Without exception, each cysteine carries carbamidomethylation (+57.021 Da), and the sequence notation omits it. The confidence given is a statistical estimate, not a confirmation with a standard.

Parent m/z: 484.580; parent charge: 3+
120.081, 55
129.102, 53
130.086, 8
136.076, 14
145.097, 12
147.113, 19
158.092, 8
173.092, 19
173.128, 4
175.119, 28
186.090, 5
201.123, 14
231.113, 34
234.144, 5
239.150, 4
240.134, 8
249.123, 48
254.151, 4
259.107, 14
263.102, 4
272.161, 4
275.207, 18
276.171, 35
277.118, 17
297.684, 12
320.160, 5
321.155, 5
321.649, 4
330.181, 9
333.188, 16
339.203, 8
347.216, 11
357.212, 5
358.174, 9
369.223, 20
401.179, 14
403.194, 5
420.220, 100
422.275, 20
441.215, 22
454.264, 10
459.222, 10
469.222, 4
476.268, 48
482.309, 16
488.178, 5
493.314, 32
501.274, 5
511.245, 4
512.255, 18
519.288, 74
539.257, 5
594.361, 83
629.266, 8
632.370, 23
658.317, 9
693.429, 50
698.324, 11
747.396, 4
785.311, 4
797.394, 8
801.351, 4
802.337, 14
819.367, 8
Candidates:
1. QKEGNFDIVSGTR via the M+1 peak, 90%
Mods: none
Share of listed intensity explained: 36%
Cleavages seen: 7 of 12
Taxon: Homo sapiens
Precursor neutral mass: 1450.718 Da (M+1 peak)
Order not shown by the fragments: Q1-F6
Matched peaks: 175.119 is y1+; 276.171 is y2+; 333.188 is y3+; 420.220 is y4+; 519.288 is y5+; 632.370 is y6+; 747.396 is y7+; 819.367 is b7+; 158.092 is y1-NH3+; 403.194 is y4-NH3+; 501.274 is y5-H2O+; 239.150 is b2-H2O+; 240.134 is b2-NH3+; 120.081 is b2-H2O++; 539.257 is b5-H2O+; 801.351 is b7-H2O+; 802.337 is b7-NH3+; 401.179 is b7-H2O++; 357.212 is internal IVSG

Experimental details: In terms of species, the sample is from Homo sapiens. Digest: trypsin. Method used for fragmentation: HCD.